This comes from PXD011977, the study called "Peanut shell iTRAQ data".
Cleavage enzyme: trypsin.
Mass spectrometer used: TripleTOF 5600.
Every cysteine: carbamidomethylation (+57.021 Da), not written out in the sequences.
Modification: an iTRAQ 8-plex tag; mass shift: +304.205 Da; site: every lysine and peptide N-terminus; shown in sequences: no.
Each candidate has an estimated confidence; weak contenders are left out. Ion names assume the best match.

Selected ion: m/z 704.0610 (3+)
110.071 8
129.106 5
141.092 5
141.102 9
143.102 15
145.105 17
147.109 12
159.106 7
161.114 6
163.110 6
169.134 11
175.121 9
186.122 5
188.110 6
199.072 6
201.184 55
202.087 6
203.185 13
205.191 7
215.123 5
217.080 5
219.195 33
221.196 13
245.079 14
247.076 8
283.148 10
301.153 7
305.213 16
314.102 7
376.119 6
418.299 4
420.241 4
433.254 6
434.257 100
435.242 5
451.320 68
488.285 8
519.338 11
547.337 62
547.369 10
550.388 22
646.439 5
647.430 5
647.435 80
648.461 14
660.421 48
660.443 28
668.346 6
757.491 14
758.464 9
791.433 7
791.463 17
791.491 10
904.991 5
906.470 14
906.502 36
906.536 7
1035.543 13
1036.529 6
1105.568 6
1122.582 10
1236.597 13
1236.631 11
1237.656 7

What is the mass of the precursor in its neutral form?
With 1.00728 as the proton mass, (m/z − 1.00728) × 3 = 2109.161 Da.

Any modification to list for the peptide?
None to report.

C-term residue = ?
Lysine, i.e. K.

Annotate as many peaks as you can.
451.32  y1
550.39  y2
647.44  y3
434.26  b1
547.34  b2
660.42  b3
791.46  b4
906.50  b5
1035.54  b6
1122.58  b7
1236.60  b8
757.49  y4-H2O
758.46  y4-NH3
519.34  a2
199.07  int(ES-H2O)
217.08  int(ES)
245.08  int(DE)
247.08  int(MD)
301.15  int(SNV)
376.12  int(MDE)
305.21  intact tag

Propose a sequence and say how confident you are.
EILMDESNVQPVK
Conf.: firm, 99%

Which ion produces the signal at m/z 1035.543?
The peak at m/z 1035.543 is assigned to b6, which represents the first 6 residues (EILMDE), charge 1+.

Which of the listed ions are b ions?
b1, b2, b3, b4, b5, b6, b7 and b8.